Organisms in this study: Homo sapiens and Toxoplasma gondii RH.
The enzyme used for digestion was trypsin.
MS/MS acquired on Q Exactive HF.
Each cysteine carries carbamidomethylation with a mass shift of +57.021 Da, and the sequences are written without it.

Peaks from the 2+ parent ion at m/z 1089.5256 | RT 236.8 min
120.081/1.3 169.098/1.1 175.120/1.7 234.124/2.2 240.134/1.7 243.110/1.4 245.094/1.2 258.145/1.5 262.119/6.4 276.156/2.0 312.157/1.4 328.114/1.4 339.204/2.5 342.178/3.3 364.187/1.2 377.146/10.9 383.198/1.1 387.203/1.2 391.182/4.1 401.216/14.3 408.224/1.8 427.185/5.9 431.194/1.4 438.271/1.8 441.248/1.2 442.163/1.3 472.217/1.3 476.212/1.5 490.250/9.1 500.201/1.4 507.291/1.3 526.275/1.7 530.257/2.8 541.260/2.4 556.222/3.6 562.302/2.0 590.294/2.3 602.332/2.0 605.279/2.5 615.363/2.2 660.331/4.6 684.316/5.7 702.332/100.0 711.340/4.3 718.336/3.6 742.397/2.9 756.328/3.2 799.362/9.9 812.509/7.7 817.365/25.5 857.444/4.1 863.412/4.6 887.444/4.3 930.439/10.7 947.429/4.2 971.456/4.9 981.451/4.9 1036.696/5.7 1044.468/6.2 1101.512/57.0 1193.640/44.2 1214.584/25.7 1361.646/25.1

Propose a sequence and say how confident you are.
1) NFDVGANVFLGNLDPDVDEK - confident, 99%

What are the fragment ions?
120.081 (F immonium) | 234.124 (a2) | 243.110 (GAN internal) | 245.094 (b2-17) | 258.145 (y2-18) | 262.119 (b2) | 276.156 (y2) | 312.157 (PDV internal) | 328.114 (DPD internal) | 342.178 (VGAN internal) | 377.146 (b3) | 391.182 (y3) | 427.185 (DPDV internal) | 476.212 (b4) | 490.250 (y4) | 556.222 (PDVDE internal) | 605.279 (y5) | 684.316 (y6-18) | 702.332 (y6) | 799.362 (b8-18) | 817.365 (y7) | 930.439 (y8) | 947.429 (b9-17) | 1101.512 (y10) | 1214.584 (y11) | 1361.646 (y12)

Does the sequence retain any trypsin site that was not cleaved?
It has none.

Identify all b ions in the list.
b2, b3 and b4.

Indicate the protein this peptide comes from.
Splicing factor 3B subunit 4 (BN1205_065460, V5BAB1, Toxoplasma gondii), residues 111 to 130.

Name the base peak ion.
The peak at m/z 702.332 is y6: the last 6 residues (PDVDEK), charge 1+.